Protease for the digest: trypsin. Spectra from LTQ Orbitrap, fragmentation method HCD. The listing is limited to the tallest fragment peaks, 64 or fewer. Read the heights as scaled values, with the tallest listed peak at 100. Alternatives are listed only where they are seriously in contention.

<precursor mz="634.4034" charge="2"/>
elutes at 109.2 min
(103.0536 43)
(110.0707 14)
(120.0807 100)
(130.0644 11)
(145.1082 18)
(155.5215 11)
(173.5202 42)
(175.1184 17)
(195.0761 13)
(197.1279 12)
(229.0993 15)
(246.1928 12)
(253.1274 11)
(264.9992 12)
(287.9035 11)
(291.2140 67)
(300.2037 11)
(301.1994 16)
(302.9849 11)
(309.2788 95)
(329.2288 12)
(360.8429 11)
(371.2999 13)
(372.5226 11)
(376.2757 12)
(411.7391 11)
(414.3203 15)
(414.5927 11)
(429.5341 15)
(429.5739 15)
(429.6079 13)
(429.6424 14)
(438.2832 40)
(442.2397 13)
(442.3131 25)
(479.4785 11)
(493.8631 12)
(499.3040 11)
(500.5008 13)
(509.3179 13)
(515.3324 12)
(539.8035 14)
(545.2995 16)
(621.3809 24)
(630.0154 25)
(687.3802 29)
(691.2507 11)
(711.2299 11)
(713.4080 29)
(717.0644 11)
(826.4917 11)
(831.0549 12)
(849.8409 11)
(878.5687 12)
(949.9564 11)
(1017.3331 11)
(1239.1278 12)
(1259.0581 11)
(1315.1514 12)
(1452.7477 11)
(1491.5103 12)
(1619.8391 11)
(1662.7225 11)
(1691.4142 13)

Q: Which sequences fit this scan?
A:
  [iTRAQ4plex]-IAILGFAFK[iTRAQ4plex] [0.99]

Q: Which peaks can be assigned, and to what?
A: 120.0807 imm F | 145.1082 intact tag | 291.2140 y1 | 329.2288 b2 | 414.3203 a3 | 438.2832 y2 | 442.3131 b3 | 509.3179 y3 | 713.4080 y5 | 826.4917 y6

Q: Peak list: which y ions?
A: y1, y2, y3, y5 and y6.